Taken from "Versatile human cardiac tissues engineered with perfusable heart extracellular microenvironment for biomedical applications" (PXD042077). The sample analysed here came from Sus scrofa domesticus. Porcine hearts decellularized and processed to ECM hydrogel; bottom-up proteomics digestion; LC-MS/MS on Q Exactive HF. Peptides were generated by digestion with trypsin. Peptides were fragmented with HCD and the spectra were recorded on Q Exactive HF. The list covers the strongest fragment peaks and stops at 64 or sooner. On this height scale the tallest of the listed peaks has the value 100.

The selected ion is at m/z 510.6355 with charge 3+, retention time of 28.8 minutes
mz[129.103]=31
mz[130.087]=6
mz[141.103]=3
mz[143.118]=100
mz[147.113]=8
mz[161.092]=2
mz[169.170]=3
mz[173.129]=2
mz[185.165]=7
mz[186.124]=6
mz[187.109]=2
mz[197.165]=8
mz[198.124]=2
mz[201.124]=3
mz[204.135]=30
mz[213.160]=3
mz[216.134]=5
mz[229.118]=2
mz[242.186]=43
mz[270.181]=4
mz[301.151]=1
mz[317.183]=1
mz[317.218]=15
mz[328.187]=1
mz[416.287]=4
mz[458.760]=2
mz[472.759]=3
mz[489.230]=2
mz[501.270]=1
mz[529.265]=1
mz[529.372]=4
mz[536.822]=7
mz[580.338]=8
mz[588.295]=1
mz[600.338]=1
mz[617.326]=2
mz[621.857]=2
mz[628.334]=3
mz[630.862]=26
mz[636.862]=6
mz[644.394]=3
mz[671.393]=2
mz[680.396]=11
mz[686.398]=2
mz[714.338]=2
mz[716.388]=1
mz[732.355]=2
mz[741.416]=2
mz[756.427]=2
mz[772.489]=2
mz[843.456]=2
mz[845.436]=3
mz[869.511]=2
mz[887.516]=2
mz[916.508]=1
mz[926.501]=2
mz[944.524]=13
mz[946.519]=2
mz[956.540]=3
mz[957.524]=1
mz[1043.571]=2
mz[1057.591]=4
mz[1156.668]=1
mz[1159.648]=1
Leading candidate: (+57.02)-LVTSKGDKDIVIGK
Reliability: high
Theoretical neutral mass: 1528.8825 Da
Mass error: +1.4 ppm
Intensity explained: 81%
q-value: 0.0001
Fragment matches:
- y1-H2O, 129.103
- y1-NH3, 130.087
- a1, 143.118
- y1, 147.113
- internal-VT-CO, 173.129
- internal-IV-CO, 185.165
- y2-H2O, 186.124
- y2-NH3, 187.109
- internal-SK-H2O, 198.124
- internal-VT, 201.124
- y2, 204.135
- internal-IV, 213.160
- internal-SK, 216.134
- internal-DI, 229.118
- a2, 242.186
- b2, 270.181
- internal-KGD, 301.151
- internal-TSK, 317.183
- y3, 317.218
- internal-DIV, 328.187
- y4, 416.287
- b9^2, 501.270
- y5, 529.372
- y10^2, 536.822
- y11^2, 580.338
- y12-H2O^2, 621.857
- y12^2, 630.862
- y6, 644.394
- y13-H2O^2, 671.393
- y13^2, 680.396
- y7, 772.489
- y8-H2O, 869.511
- y8, 887.516